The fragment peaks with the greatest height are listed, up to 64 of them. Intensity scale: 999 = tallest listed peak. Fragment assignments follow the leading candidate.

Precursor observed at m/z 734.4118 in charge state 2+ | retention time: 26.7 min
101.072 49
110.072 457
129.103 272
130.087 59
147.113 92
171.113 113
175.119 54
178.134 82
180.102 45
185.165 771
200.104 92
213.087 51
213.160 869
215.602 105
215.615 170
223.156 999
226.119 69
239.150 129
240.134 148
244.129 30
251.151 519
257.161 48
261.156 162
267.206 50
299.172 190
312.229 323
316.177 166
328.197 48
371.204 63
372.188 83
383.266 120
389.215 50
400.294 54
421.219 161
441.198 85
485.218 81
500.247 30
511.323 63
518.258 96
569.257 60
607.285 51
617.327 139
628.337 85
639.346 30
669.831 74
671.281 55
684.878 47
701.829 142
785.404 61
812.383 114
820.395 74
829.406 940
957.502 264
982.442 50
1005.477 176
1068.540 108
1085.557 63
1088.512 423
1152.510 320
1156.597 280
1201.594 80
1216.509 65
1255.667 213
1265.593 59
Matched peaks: 101.07 = imm(Q) | 129.10 = y1-H2O | 130.09 = y1-NH3 | 147.11 = y1 | 171.11 = int VA | 185.17 = a2 | 200.10 = int AQ | 213.09 = int PD | 213.16 = b2 | 244.13 = y2-NH3 | 257.16 = int QK | 261.16 = y2 | 299.17 = int VAQ | 312.23 = b3 | 328.20 = int AQK | 371.20 = y3-H2O | 372.19 = y3-NH3 | 383.27 = b4 | 389.22 = y3 | 441.20 = int PDVE | 500.25 = y4-H2O | 511.32 = b5 | 518.26 = y4 | 569.26 = int PDVEQ | 617.33 = y5 | 628.34 = y11²⁺ | 684.88 = y12²⁺ | 812.38 = y7-NH3 | 829.41 = y7 | 957.50 = y8 | 1068.54 = y9-NH3 | 1085.56 = y9 | 1156.60 = y10 | 1255.67 = y11
Assignment: VIVAQKPDVEQNK - high, 99%
PTMs: none | Precursor error: -0.2 ppm | Intensity explained: 55% | Species: Homo sapiens | Stretches of unproven order: P7-D8
Apparently also in the isolation window: HIM[Oxidation]GQNVADYM[Oxidation]R/2 at m/z 733.83, with 175.12 = y1 | 251.15 = b2 | 485.22 = y3 | 671.28 = y5 | 982.44 = b9 | 1216.51 = y10

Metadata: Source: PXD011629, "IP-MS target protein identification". The sample: material: SDS-PAGE gel band of immunoprecipitate; treatment: immunoprecipitation with monoclonal antibody; extract: antibody pull-down, in-gel digest. The digesting enzyme was trypsin. Fragmentation technique: HCD.